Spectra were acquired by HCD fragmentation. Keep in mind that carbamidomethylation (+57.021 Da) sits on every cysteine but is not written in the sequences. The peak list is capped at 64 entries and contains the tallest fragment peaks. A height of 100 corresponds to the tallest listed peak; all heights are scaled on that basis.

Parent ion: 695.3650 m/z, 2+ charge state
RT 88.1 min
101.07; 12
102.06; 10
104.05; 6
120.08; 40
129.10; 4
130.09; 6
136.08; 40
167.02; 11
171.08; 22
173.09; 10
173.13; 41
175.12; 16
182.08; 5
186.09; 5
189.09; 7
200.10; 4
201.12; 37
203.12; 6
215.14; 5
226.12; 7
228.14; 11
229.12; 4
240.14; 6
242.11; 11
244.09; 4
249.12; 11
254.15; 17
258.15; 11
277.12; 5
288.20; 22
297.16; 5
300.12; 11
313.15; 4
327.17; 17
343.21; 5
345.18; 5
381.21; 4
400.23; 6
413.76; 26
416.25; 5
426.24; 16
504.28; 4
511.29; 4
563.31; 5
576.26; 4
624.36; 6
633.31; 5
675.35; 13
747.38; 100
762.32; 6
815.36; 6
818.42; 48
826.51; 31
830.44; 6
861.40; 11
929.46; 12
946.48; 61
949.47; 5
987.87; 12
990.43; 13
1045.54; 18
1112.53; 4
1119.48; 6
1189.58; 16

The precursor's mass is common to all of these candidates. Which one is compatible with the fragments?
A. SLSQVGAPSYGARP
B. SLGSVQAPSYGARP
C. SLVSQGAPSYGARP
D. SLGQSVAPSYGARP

SLGSVQAPSYGARP, candidate B.

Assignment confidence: confident
Annotated peaks: 101.07 (Imm-Q), 136.08 (Imm-Y), 173.13 (a2), 200.10 (internal QA), 201.12 (b2), 228.14 (internal VQ), 240.14 (b3-18), 258.15 (b3), 297.16 (internal QAP), 327.17 (b4-18), 343.21 (y3), 345.18 (b4), 400.23 (y4), 426.24 (b5-18), 633.31 (y6-17), 747.38 (y7), 818.42 (y8), 929.46 (y9-17), 946.48 (y9), 1045.54 (y10)